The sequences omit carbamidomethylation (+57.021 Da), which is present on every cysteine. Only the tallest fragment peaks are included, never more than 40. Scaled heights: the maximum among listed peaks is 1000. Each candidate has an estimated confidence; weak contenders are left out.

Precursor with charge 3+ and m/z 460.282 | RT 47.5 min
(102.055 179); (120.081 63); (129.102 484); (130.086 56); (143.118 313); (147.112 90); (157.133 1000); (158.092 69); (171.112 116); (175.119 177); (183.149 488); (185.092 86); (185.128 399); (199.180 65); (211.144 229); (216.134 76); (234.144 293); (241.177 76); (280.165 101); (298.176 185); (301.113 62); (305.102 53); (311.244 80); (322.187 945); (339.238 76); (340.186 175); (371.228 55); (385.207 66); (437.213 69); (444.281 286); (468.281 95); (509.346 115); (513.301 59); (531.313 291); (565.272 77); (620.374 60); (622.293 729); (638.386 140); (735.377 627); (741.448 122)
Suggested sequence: GLKPIEPISPLSK, 99%
Formula: C64H111N15O18; Theoretical neutral mass: 1377.8232 Da; Matched intensity: 39%; Bond coverage: 7 of 12; From protein: Predicted 5' DNA nuclease, flap endonuclease-1-like, helix-3-turn-helix (H3TH) domain (SAMN04488557_1036, A0A1I7N1R6); Residues: 458-470; Neutral mass: 1377.824 Da; Order not shown by the fragments: G1-L2, K3-I5, P7-I8, P10-L11
Annotated peaks:
147.112  y1
234.144  y2
444.281  y4
531.313  y5
741.448  y7
371.228  y7^2
171.112  b2
509.346  b5
638.386  b6
468.281  b9^2
129.102  y1-18
130.086  y1-17
216.134  y2-18
513.301  y5-18
620.374  b6-18
143.118  a2
280.165  int PIS-18
298.176  int PIS
339.238  int LKP
340.186  int PIE
385.207  int SPLS
102.055  E immonium

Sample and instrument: The sample was taken from Hyphomicrobium sp. MC8b. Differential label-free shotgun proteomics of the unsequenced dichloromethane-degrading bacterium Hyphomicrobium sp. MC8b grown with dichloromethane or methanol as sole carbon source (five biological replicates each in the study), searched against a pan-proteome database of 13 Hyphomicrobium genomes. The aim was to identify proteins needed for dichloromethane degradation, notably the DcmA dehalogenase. The proteins had been digested by trypsin. MS/MS acquired on Q Exactive HF.